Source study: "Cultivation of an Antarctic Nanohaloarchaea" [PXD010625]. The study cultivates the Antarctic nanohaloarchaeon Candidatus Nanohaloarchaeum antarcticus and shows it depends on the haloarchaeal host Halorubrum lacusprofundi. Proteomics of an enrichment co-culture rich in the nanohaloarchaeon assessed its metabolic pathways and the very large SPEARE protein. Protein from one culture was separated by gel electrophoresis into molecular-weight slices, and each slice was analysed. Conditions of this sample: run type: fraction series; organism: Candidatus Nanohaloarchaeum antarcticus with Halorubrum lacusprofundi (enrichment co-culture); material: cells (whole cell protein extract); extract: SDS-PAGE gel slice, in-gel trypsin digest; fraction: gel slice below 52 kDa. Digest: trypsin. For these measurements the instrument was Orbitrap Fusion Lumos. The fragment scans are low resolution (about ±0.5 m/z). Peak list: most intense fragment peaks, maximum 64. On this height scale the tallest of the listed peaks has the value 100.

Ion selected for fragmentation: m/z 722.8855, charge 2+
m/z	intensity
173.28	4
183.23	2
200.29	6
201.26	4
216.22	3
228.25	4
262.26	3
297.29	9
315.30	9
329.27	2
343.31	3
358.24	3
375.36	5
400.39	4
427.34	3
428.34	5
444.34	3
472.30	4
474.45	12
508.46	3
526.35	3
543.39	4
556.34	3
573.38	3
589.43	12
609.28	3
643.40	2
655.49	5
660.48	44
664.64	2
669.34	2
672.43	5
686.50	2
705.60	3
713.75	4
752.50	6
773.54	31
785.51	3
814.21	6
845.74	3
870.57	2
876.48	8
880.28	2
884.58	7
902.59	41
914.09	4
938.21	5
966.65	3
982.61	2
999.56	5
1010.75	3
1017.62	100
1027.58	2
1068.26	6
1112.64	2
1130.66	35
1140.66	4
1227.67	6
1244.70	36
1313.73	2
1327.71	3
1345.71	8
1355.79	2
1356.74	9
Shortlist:
1. VTNLDEIADVLSR [near certain, 99%]
Mods: none; Formula: C61H105N17O23; Error: -0.3 ppm; Matched intensity: 77%; Bonds covered: 11 of 12; Stretches of unproven order: S12-R13
Identified fragments: 262.26 (y2), 375.36 (y3), 474.45 (y4), 589.43 (y5), 660.48 (y6), 773.54 (y7), 902.59 (y8), 1017.62 (y9), 1130.66 (y10), 1244.70 (y11), 1345.71 (y12), 201.26 (b2), 315.30 (b3), 428.34 (b4), 543.39 (b5), 672.43 (b6), 785.51 (b7), 358.24 (y3-NH3), 643.40 (y6-NH3), 884.58 (y8-H2O), 999.56 (y9-H2O), 1112.64 (y10-H2O), 1227.67 (y11-NH3), 1327.71 (y12-H2O), 183.23 (b2-H2O), 297.29 (b3-H2O), 526.35 (b5-NH3), 173.28 (a2), 400.39 (a4)